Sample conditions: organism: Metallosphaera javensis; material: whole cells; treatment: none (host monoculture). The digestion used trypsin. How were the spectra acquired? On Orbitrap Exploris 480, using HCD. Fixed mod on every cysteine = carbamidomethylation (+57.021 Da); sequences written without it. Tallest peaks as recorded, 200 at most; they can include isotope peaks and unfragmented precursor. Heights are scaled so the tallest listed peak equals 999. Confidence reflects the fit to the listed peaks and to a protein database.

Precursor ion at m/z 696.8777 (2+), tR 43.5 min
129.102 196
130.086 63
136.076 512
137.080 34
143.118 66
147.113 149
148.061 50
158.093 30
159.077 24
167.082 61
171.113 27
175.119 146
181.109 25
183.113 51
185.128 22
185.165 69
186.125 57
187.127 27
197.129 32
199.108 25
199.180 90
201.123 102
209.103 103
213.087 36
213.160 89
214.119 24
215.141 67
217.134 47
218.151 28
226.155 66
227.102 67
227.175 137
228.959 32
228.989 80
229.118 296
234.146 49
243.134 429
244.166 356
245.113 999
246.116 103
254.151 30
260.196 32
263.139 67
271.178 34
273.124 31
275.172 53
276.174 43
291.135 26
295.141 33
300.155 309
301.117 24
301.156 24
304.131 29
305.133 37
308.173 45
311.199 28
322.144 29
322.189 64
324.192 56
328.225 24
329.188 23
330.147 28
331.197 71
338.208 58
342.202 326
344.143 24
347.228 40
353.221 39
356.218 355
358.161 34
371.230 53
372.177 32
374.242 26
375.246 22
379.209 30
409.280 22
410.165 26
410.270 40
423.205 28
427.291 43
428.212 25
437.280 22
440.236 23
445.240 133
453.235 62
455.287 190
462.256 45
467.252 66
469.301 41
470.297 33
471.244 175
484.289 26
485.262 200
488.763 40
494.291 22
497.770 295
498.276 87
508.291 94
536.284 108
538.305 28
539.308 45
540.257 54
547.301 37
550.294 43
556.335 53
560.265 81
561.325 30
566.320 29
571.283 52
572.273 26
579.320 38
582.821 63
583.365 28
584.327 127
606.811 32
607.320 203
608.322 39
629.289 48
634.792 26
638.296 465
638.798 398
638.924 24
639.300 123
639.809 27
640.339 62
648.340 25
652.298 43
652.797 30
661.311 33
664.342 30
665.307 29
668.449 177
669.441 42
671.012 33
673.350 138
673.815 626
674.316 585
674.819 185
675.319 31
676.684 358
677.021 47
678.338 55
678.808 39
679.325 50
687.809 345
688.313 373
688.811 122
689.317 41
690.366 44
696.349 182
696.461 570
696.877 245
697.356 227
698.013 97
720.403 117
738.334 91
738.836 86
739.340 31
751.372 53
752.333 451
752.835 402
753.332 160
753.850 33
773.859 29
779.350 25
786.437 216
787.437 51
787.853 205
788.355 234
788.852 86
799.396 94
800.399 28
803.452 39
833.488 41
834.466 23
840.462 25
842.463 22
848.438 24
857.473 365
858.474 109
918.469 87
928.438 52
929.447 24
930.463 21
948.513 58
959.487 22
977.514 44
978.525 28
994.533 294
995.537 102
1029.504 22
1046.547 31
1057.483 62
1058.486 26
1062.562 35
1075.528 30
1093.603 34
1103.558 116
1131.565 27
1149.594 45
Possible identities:
- LDAVHAIIDNSPK (confidence 99%)
Modified residues: none
Elemental formula: C61H101N17O20
Monoisotopic mass: 1391.7409 Da
Precursor mass error: -0.0 ppm
Intensity explained: 26%
Cleavages seen: 12 of 12
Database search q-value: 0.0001
Residues the ladder does not order: none
Peak labels: 129.10 -> y1-H2O+, 130.09 -> y1-NH3+, 147.11 -> y1+, 201.12 -> a2+, 226.16 -> y2-H2O+, 229.12 -> b2+, 244.17 -> y2+, 300.16 -> b3+, 301.16 -> b3+ 13C, 308.17 -> int(AVH), 322.19 -> int(HAI), 331.20 -> y3+, 342.20 -> int(IID), 379.21 -> int(AVHA), 428.21 -> y4-NH3+, 445.24 -> y4+, 488.76 -> y9-H2O++, 497.77 -> y9++, 498.28 -> y9++ 13C, 508.29 -> a5+, 536.28 -> b5+, 547.30 -> y10++, 560.27 -> y5+, 582.82 -> y11++, 607.32 -> b6+, 608.32 -> b6+ 13C, 640.34 -> y12++, 673.35 -> y6+, 696.88 -> p++, 720.40 -> b7+, 786.44 -> y7+, 787.44 -> y7+ 13C, 833.49 -> b8+, 857.47 -> y8+, 858.47 -> y8+ 13C, 948.51 -> b9+, 977.51 -> y9-NH3+, 978.53 -> y9-NH3+ 13C, 994.53 -> y9+, 995.54 -> y9+ 13C, 1062.56 -> b10+, 1093.60 -> y10+, 1149.59 -> b11+